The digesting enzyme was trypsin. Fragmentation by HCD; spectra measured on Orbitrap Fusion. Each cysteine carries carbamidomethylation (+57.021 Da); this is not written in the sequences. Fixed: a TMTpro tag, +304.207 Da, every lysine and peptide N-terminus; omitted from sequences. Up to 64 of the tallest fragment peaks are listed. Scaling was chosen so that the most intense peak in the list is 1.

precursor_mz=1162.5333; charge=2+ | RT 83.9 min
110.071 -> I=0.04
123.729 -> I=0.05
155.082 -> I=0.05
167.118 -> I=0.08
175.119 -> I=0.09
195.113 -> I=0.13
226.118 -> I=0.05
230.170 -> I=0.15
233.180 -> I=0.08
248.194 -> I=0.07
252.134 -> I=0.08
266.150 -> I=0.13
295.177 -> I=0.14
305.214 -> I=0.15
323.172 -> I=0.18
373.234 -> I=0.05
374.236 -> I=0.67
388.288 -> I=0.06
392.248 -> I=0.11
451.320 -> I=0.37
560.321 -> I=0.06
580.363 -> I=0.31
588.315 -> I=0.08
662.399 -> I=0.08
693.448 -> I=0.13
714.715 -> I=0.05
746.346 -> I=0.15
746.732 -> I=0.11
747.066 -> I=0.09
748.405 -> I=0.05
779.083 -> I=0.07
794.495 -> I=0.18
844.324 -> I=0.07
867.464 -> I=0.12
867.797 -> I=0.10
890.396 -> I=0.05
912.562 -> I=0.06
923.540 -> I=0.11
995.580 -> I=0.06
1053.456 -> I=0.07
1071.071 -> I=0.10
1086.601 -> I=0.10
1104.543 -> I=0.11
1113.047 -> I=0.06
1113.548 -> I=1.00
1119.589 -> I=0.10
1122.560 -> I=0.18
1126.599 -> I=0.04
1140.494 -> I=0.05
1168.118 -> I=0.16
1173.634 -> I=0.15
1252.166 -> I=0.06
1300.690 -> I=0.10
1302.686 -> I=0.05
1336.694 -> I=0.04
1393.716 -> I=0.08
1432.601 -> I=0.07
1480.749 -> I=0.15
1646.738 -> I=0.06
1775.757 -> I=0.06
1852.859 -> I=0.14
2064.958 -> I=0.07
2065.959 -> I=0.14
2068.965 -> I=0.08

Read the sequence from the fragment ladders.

The precursor sits at m/z 1162.5333 with charge 2+, so the neutral mass is 2323.052 Da.

y-ion ladder, read starting at the C-terminus, from H2O plus a proton (19.018):
y1 451.320: +432.302 = K(+304.21)
y2 580.363: +129.043 = E
y3 693.448: +113.085 = L/I
y4 794.495: +101.047 = T
y5 923.540: +129.045 = E
y6 1086.601: +163.061 = Y
y7 1173.634: +87.033 = S
y8 1336.694: +163.060 = Y
y9 1393.716: +57.022 = G
y10 1480.749: +87.033 = S
y ion 1852.859: +372.110 = residues not identified by this step
The whole peptide (MH+) lies 471.20 above the last y ion, matching S(+79.97) with the terminal +304.21

Putting the steps together: S[Phospho][372.110]SGYSYETLEK. This is not a full sequence. L is written for L/I.

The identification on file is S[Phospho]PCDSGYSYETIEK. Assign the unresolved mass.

372.110 Da is PC[Carbamidomethyl]D, whose residues add up to 372.110.
The peptide's calculated mass is 2323.058 Da.

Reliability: 99%
Explained peaks: tag ion (305.214), y1 (451.320), y2 (580.363), y3 (693.448), b4-H3PO4 (746.346), y4 (794.495), b4 (844.324), b6-H3PO4 (890.396), y5 (923.540), b7-H3PO4 (1053.456), y6 (1086.601), parent-H3PO4^2 (1113.548), b8-H3PO4 (1140.494), y7 (1173.634), y8 (1336.694), y9 (1393.716), b10-H3PO4 (1432.601), y10 (1480.749), b12-H3PO4 (1646.738), y13 (1852.859)